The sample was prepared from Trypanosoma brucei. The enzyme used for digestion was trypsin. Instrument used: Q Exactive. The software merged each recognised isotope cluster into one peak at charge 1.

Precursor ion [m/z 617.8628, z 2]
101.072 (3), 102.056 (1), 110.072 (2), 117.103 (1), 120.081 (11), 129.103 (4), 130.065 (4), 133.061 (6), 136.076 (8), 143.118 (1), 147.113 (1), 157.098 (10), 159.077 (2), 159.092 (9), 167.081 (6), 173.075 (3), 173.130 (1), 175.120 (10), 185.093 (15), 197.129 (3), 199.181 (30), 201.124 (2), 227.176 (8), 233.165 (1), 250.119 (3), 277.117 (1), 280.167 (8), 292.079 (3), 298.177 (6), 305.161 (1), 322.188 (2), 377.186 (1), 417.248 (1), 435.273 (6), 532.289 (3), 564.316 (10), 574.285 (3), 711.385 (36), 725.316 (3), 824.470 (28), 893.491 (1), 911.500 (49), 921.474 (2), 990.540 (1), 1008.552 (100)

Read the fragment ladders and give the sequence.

The precursor ion at m/z 617.8628 carries charge 2+, so its neutral mass is 1233.711 Da.

y ladder (C-terminus first), start = water + proton (19.018):
y1 175.120: +156.102 = R
y2 322.188: +147.068 = F
y3 435.273: +113.085 = L/I
y4 564.316: +129.043 = E
y5 711.385: +147.069 = F
y6 824.470: +113.085 = L/I
y7 911.500: +87.030 = S
y8 1008.552: +97.052 = P
Gap from the last y ion to MH+: 226.17 = a mass that would fit L/I + L/I

Reading, N- to C-terminus: [226.17]PSLFELFR (unresolved stretches are given as masses). Mass does not tell L from I, so L stands for either.

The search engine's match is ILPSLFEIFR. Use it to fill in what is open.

The gap of 226.17 is IL, calculated 226.168.
Peptide mass: 1233.712 Da (calculated).

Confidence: 99%
Peak labels:
m/z 102.056: immonium E
m/z 120.081: immonium F
m/z 157.098: int PS-28
m/z 167.081: int PS-18
m/z 173.130: int SL-28
m/z 175.120: y1
m/z 185.093: int PS
m/z 199.181: a2
m/z 201.124: int SL
m/z 227.176: b2
m/z 277.117: int FE
m/z 280.167: int LPS-18
m/z 298.177: int LPS
m/z 305.161: y2-17
m/z 322.188: y2
m/z 435.273: y3
m/z 564.316: y4
m/z 574.285: int PSLFE
m/z 711.385: y5
m/z 824.470: y6
m/z 893.491: y7-18
m/z 911.500: y7
m/z 990.540: y8-18
m/z 1008.552: y8